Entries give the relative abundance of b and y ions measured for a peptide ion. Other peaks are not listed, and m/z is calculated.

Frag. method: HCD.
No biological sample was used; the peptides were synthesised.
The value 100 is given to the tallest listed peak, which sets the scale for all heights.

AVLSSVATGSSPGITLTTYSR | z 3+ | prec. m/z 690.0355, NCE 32
171.1128 68 b2
175.1190 13 y1
262.1510 6 y2
284.1969 17 b3
371.2289 8 b4
425.2143 19 y3
458.2609 4 b5
526.2620 33 y4
554.8035 22 y10^2+
598.3195 3 y11^2+
627.3097 100 y5
720.8701 3 y14^2+
740.3937 49 y6
841.4414 89 y7
954.5255 10 y8
1011.5469 21 y9
1108.5997 35 y10
1114.5739 5 b13
1195.6317 3 y11
1282.6637 4 y12
1339.6852 10 y13
1440.7329 7 y14

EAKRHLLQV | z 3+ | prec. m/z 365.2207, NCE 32
118.0863 100 y1
311.6746 23 b5^2+
368.2166 55 b6^2+
424.7587 64 b7^2+
485.2831 14 b4
488.7880 9 b8^2+
622.3420 23 b5
735.4260 27 b6
848.5101 9 b7

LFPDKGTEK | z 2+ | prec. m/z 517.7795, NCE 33
147.1128 28 y1
261.1598 11 b2
276.1554 7 y2
339.1768 1 y6^2+
377.2031 3 y3
387.7032 77 y7^2+
434.2245 13 y4
461.2375 11 y8^2+
562.3195 27 y5
677.3464 17 y6
759.4036 2 b7
774.3992 100 y7
921.4677 6 y8

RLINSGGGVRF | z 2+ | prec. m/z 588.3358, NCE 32
166.0863 38 y1
270.1924 9 b2
383.2765 9 b3
505.7963 100 b10^2+
535.2987 10 y5
592.3202 22 y6
641.3729 12 b6
679.3522 19 y7
698.3944 18 b7
755.4158 61 b8
793.3951 31 y8
854.4843 53 b9
906.4792 51 y9
1019.5632 44 y10

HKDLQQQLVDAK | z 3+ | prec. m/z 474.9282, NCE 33
147.1128 30 y1
218.1499 100 y2
247.6397 3 b4^2+
266.1612 8 b2
311.6690 13 b5^2+
333.1768 33 y3
375.6983 18 b6^2+
381.1881 9 b3
432.2453 33 y4
439.7276 10 b7^2+
494.2722 8 b4
496.2696 7 b8^2+
545.3293 34 y5
545.8038 1 b9^2+
622.3307 14 b5
643.3591 1 y11^2+
673.3879 12 y6
750.3893 6 b6
801.4465 6 y7
878.4479 3 b7

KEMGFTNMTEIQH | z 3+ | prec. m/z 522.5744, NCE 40
156.0768 100 y1
258.1448 6 b2
284.1353 14 y2
389.1853 5 b3
397.2194 14 y3
446.2068 9 b4
526.2620 14 y4
593.2752 11 b5
627.3097 16 y5
694.3229 4 b6
758.3502 2 y6
808.3658 10 b7
939.4063 1 b8

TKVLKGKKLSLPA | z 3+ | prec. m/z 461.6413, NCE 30
187.1077 100 y2
230.1499 19 b2
300.1918 2 y3
329.2183 10 b3
378.2605 2 b7^2+
407.2633 2 y8^2+
442.3024 7 b4
471.3108 4 y9^2+
498.8500 2 b9^2+
527.8528 3 y10^2+
542.3661 7 b10^2+
570.3973 3 b5
577.3870 25 y11^2+
598.9081 50 b11^2+
627.4188 9 b6
628.4028 4 y6
641.4344 3 y12^2+
755.5138 9 b7
756.4978 4 y7
813.5193 3 y8
941.6143 2 y9

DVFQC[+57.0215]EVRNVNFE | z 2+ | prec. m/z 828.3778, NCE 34
148.0604 33 y1
215.1026 91 b2
295.1288 100 y2
362.1711 27 b3
409.1718 9 y3
490.2296 12 b4
503.7513 10 y8^2+
517.7398 9 b8^2+
574.7613 13 b9^2+
624.2955 3 b10^2+
647.7959 3 y10^2+
650.2603 8 b5
778.3842 60 y6
877.4526 41 y7
1006.4952 45 y8
1034.4724 23 b8
1148.5153 47 b9
1166.5259 79 y9
1247.5837 13 b10
1294.5845 24 y10
1361.6267 23 b11
1441.6528 6 y11

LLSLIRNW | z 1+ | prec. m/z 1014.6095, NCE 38
205.0972 4 y1
227.1754 56 b2
314.2074 100 b3
319.1401 7 y2
427.2915 23 b4
475.2412 14 y3
540.3755 5 b5
588.3253 6 y4
696.4767 28 b6
701.4093 5 y5
788.4413 4 y6
810.5196 10 b7

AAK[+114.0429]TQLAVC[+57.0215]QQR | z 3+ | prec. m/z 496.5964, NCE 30
143.0815 6 b2
175.1190 8 y1
296.1370 12 y4^2+
303.1775 8 y2
307.6665 4 b5^2+
345.6712 7 y5^2+
364.2085 9 b6^2+
385.2194 7 b3
399.7271 4 b7^2+
431.2361 19 y3
486.2671 3 b4
591.2668 100 y4
614.3256 25 b5
673.3539 6 y10^2+
690.3351 81 y5
727.4097 16 b6
761.3723 41 y6
798.4468 17 b7
874.4564 9 y7
1002.5150 2 y8

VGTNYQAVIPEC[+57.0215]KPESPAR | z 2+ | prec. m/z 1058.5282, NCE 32
175.1190 2 y1
343.2088 2 y3
372.1878 2 b4
430.2408 6 y4
535.2511 4 b5
656.3362 16 y6
663.3097 3 b6
734.3468 10 b7
784.4312 3 y7
833.4152 8 b8
944.4619 4 y8
946.4993 3 b9
1073.5044 3 y9
1170.5571 100 y10
1283.6412 36 y11
1382.7097 18 y12
1453.7468 16 y13
1581.8053 8 y14
1744.8687 2 y15